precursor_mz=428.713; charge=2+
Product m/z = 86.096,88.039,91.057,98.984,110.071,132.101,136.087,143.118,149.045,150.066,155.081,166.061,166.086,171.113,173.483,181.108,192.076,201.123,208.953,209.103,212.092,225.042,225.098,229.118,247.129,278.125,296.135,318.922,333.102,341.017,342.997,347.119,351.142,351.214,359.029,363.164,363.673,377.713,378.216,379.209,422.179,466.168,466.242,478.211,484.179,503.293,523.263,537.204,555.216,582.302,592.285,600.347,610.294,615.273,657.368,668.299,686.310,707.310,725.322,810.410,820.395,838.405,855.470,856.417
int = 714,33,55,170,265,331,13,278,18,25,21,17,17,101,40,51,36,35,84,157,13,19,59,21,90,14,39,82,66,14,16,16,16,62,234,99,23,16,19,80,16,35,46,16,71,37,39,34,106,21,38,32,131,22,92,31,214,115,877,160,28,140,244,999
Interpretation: GLAHSGSDL
Reliability: 99%
Mods: none; Molecular formula: C35H57N11O14; Theoretical neutral mass: 855.4086 Da; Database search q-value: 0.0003; Source protein: TRPM8 channel-associated factor 1 (TCAF1, Q9Y4C2)
Annotated peaks: y(1) at 132.101; y(2) at 247.129; y(5) at 478.211; y(6) at 615.273; y(7) at 686.310; b(2) at 171.113; b(4) at 379.209; b(5) at 466.242; b(6) at 523.263; b(7) at 610.294; b(8) at 725.322; b(8)(2+) at 363.164; y(2)-H2O at 229.118; y(7)-H2O at 668.299; b(7)-H2O at 592.285; b(8)-H2O at 707.310; a(2) at 143.118; a(4) at 351.214; a(7) at 582.302; p at 856.417; int AH-CO at 181.108; int AH at 209.103; int HS at 225.098; int AHS-H2O at 278.125; int AHS at 296.135; int SGSD at 347.119; Imm-L/I at 86.096; Imm-D at 88.039; Imm-H at 110.071

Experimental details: The biological source of the sample is Homo sapiens. Keep in mind that nobody digested this sample with a protease before measuring it. The instrument in this experiment was Orbitrap Fusion.